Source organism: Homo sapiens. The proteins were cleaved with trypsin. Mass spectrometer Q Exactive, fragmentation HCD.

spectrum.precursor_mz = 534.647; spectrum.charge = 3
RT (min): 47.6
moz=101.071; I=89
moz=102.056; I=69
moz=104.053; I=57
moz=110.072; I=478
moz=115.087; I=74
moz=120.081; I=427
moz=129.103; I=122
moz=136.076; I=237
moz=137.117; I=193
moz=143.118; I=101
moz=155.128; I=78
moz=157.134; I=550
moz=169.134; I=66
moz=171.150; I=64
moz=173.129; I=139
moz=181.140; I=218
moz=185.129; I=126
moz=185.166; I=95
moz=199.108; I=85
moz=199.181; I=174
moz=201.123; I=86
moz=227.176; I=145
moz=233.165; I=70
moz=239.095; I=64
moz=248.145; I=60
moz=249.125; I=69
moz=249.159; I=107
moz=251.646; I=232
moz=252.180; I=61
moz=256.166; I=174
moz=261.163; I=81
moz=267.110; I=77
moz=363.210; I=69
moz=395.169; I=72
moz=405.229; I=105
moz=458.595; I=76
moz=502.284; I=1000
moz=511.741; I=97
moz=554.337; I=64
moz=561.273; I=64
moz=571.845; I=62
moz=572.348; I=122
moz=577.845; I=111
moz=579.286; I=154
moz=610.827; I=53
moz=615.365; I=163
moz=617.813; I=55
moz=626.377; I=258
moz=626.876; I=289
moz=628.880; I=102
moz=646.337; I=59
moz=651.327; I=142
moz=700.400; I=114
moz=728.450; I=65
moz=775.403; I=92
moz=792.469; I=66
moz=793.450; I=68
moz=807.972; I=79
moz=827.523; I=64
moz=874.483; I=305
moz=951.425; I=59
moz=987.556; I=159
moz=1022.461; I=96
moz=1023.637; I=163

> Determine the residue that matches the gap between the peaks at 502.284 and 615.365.
Gap of 113.081 observed, consistent with residue mass 113.084 for leucine or isoleucine (L/I).

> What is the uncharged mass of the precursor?
By the relation M = (m/z − 1.00728) × 3, M is 1600.919 Da.

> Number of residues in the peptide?
Its length is 14 residues.

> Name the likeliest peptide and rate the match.
1. AIQEHPVVLLPSHR[Label:13C(6)] (confidence 99%)

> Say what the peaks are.
181.14 [y1+] | 405.23 [y3+] | 502.28 [y4+] | 251.65 [y4++] | 615.37 [y5+] | 728.45 [y6+] | 827.52 [y7+] | 1023.64 [y9+] | 185.13 [b2+] | 579.29 [b5+] | 775.40 [b7+] | 874.48 [b8+] | 987.56 [b9+] | 571.85 [y10-H2O++] | 572.35 [y10-NH3++] | 700.40 [y12-H2O++] | 561.27 [b5-H2O+] | 157.13 [a2+] | 199.18 [internal LL-CO] | 227.18 [internal LL] | 267.11 [internal EH] | 395.17 [internal QEH] | 101.07 [imm(Q)] | 102.06 [imm(E)] | 110.07 [imm(H)]

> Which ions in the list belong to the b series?
b2, b5, b7, b8 and b9.

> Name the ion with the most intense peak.
That's y4+ at m/z 502.284, in other words the last 4 residues (PSHR), charge 1+.

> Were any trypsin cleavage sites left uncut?
Count: 0.

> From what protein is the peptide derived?
Dihydroxyacetone phosphate acyltransferase (GNPAT, O15228), residues 150 to 163.